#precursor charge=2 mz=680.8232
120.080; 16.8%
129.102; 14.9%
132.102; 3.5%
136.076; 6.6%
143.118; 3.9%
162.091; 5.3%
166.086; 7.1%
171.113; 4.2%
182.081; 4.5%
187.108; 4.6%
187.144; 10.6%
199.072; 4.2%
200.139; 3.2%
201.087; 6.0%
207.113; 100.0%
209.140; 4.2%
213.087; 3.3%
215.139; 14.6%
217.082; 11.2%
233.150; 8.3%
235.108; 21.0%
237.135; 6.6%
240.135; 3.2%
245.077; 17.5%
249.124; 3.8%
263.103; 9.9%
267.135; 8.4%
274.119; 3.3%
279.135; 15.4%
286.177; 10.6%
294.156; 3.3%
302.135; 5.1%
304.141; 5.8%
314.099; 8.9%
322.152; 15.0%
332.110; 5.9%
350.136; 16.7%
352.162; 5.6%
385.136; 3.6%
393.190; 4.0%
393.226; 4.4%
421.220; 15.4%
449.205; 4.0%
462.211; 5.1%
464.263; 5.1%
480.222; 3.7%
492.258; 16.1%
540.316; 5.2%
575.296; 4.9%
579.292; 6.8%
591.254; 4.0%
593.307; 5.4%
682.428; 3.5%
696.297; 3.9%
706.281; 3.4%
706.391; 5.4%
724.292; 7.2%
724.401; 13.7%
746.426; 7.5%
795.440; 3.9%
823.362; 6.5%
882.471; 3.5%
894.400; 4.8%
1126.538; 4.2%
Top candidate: SFDESAPSHVATL (very high)
Modified residues: none
Precursor mass error: +0.9 ppm
Explained intensity: 65%
Bond coverage: 8 of 12
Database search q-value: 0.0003
Measured neutral mass: 1359.632 Da
Ions assigned:
  120.08 immonium F
  132.10 y1
  143.12 int VA-28
  171.11 int VA
  199.07 int ES-18
  207.11 a2
  209.14 int HV-28
  215.14 y2-18
  217.08 int ES
  233.15 y2
  235.11 b2
  237.14 int HV
  245.08 int DE
  263.10 int FD
  286.18 y3-18
  304.14 int PSH-18
  314.10 int DES-18
  322.15 int PSH
  332.11 int DES
  350.14 b3
  393.19 int APSH
  421.22 int PSHV
  492.26 int PSHVA
  540.32 y5
  593.31 int PSHVAT
  706.39 y7-18
  724.40 y7
  795.44 y8
  882.47 y9
  1126.54 y11

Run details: This sample is of Caenorhabditis elegans origin. Recorded for this sample: strain: syp-4::ha(ie29); gfp::cosa-1(meIs8); genotype: HA-tagged SYP-4, GFP-tagged COSA-1; material: meiotic nuclei from germline; time: young adult (48 hours after L1); medium: peptone-enriched nematode growth medium with E. coli OP50; treatment: bait: anti-HA antibody (SYP-4::HA); extract: anti-HA immunoprecipitation, in-gel digestion. Digestion protease: chymotrypsin.